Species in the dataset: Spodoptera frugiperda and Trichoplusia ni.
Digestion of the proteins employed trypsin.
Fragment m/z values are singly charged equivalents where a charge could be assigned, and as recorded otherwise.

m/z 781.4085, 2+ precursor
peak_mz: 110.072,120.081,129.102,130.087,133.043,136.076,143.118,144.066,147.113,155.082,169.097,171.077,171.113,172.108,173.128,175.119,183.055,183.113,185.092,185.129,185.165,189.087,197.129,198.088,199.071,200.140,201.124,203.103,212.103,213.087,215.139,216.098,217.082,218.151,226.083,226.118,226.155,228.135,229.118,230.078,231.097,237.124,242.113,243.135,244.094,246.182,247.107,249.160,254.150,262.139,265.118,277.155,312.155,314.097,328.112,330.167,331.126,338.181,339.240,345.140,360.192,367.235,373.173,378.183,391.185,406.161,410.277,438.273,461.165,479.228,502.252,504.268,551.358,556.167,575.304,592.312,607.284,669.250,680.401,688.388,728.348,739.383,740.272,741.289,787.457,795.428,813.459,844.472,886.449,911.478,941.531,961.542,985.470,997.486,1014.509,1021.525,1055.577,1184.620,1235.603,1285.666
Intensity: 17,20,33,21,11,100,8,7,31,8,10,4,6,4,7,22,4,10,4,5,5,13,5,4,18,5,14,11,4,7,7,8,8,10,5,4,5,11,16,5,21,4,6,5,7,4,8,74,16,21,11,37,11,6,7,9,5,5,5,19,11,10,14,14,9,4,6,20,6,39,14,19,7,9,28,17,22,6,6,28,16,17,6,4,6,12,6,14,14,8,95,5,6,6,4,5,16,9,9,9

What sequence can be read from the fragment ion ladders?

Since the precursor at m/z 781.4085 has charge 2+, its neutral mass is 1560.802 Da.

The y series is read from the C-terminus and starts from water plus a proton (19.018):
y1 147.113: +128.095 = K
y2 262.139: +115.026 = D
y3 391.185: +129.046 = E
y4 504.268: +113.083 = L/I
y5 575.304: +71.036 = A
y6 688.388: +113.084 = L/I
y7 787.457: +99.069 = V
y8 844.472: +57.015 = G
y9 941.531: +97.059 = P
y10 1055.577: +114.046 = N
y11 1184.620: +129.043 = E
y12 1285.666: +101.046 = T
Subtracting the last y ion from MH+: 276.14 = tentatively L/I + Y, order unknown

Result: [gap 276.14]TENPGVLALEDK, incomplete where a mass is shown. Any L could be I.

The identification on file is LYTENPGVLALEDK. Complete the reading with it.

276.14 = LY (calculated 276.147)
Calculated mass 1560.804 Da; observed 1560.802 Da.

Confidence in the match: 99%
Assigned peaks:
136.076,imm(Y)
941.531,y9
249.160,a2
277.155,b2
129.102,y1-H2O
147.113,y1
575.304,y5
688.388,y6
262.139,y2
231.097,int(TE)
130.087,y1-NH3
438.273,int(PGVLA)
504.268,y4
345.140,int(TEN)
1055.577,y10
254.150,int(PGV)
373.173,y3-H2O
844.472,y8
203.103,int(TE-CO)
360.192,b3-H2O
265.118,int(YT)
367.235,int(PGVL)
391.185,y3
1285.666,y12
1184.620,y11
155.082,int(PG)
247.107,int(YT-H2O)
216.098,int(EN-CO)
213.087,int(TE-H2O)
244.094,int(EN)
215.139,int(LE-CO)
551.358,int(PGVLAL)
787.457,y7
185.129,int(LA)
243.135,int(LE)
226.083,int(EN-H2O)
237.124,int(YT-CO)
212.103,int(NP)